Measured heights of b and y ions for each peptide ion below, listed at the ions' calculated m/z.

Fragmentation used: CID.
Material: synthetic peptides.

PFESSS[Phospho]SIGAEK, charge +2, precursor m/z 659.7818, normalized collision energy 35
245.128|9 b2
276.155|2 y2
374.171|10 b3
404.214|8 y4
461.203|4 b4
517.298|6 y5
537.721|1 y10²⁺
548.235|3 b5
604.330|2 y6
611.255|100 y11²⁺
771.328|3 y7
858.360|4 y8
945.392|10 y9
1074.435|4 y10
1172.451|1 b11
1221.504|2 y11

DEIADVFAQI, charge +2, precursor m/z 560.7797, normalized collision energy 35
245.077|7 b2
260.160|6 y2
331.198|11 y3
358.161|6 b3
429.198|17 b4
478.266|90 y4
544.225|24 b5
577.334|17 y5
643.293|100 b6
692.361|10 y6
763.398|8 y7
790.362|26 b7
861.399|10 b8
876.483|7 y8
989.457|20 b9

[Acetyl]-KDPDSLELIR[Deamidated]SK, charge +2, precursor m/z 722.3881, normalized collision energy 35
234.145|37 y2
286.140|54 b2
349.671|3 b6²⁺
383.193|2 b3
391.230|17 y3
470.735|5 b8²⁺
498.219|37 b4
504.314|32 y4
527.277|2 b9²⁺
579.822|17 y10²⁺
585.251|7 b5
617.398|16 y5
637.335|25 y11²⁺
649.335|10 b11²⁺
698.336|25 b6
746.441|24 y6
827.378|15 b7
859.525|17 y7
940.462|46 b8
946.557|29 y8
1053.546|33 b9
1061.584|8 y9
1158.636|100 y10
1210.631|7 b10
1273.663|31 y11
1297.663|11 b11

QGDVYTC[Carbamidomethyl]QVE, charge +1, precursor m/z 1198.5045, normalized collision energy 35
375.187|2 y3
535.218|16 y4
563.246|4 b5
636.266|29 y5
664.294|10 b6
799.329|31 y6
824.324|16 b7
898.398|10 y7
952.383|33 b8
1051.451|100 b9

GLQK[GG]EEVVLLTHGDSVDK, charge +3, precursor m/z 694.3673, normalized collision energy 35
262.140|5 y2
271.158|1 b4²⁺
299.171|4 b3
361.208|2 y3
379.177|10 y7²⁺
400.201|1 b6²⁺
429.701|15 y8²⁺
448.240|19 y4
449.735|1 b7²⁺
486.243|10 y9²⁺
499.269|6 b8²⁺
541.309|13 b4
542.785|14 y10²⁺
555.811|8 b9²⁺
563.267|6 y5
592.320|14 y11²⁺
612.353|5 b10²⁺
620.289|30 y6
641.854|13 y12²⁺
662.877|12 b11²⁺
670.352|15 b5
706.375|10 y13²⁺
731.407|5 b12²⁺
757.348|28 y7
759.917|7 b13²⁺
770.896|48 y14²⁺
799.394|6 b6
817.431|11 b14²⁺
858.395|33 y8
860.947|6 b15²⁺
891.965|100 y15²⁺
898.463|7 b7
910.481|10 b16²⁺
955.995|17 y16²⁺
967.995|12 b17²⁺
971.479|16 y9
997.531|10 b8
1084.563|10 y10
1110.615|7 b9
1183.632|3 y11
1223.699|5 b10
1324.747|2 b11

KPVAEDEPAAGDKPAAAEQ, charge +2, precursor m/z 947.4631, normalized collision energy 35
325.223|5 b3
347.156|1 y3
396.261|6 b4
418.193|4 y4
469.235|2 b9²⁺
489.230|2 y5
525.303|13 b5
586.283|47 y6
640.330|56 b6
654.825|1 b13²⁺
703.352|2 b14²⁺
714.378|51 y7
738.870|6 b15²⁺
769.373|86 b7
774.389|16 b16²⁺
785.355|3 y16²⁺
809.907|32 b17²⁺
829.405|8 y8
834.889|8 y17²⁺
866.425|6 b8
874.429|95 b18²⁺
883.416|32 y18²⁺
886.427|33 y9
937.463|14 b9
957.464|11 y10
1008.500|51 b10
1028.501|7 y11
1065.521|11 b11
1125.553|100 y12
1180.548|70 b12
1254.596|54 y13
1308.643|51 b13
1369.623|19 y14
1405.696|2 b14
1476.733|5 b15
1498.666|11 y15
1547.770|2 b16
1569.703|27 y16
1618.807|4 b17
1668.771|15 y17
1747.850|1 b18
1765.824|2 y18

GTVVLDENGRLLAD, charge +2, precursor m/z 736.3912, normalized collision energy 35
258.145|1 b3
318.166|5 y3
357.213|3 b4
431.250|10 y4
470.297|5 b5
501.746|1 y9²⁺
521.270|14 b10²⁺
577.812|39 b11²⁺
585.324|7 b6
587.351|6 y5
607.822|4 y11²⁺
634.354|100 b12²⁺
644.373|8 y6
657.357|6 y12²⁺
669.872|87 b13²⁺
707.880|8 y13²⁺
714.367|22 b7
758.416|7 y7
828.410|4 b8
885.431|2 b9
887.458|6 y8
1002.485|15 y9
1041.532|28 b10
1115.569|10 y10
1154.616|33 b11
1214.638|2 y11
1267.700|20 b12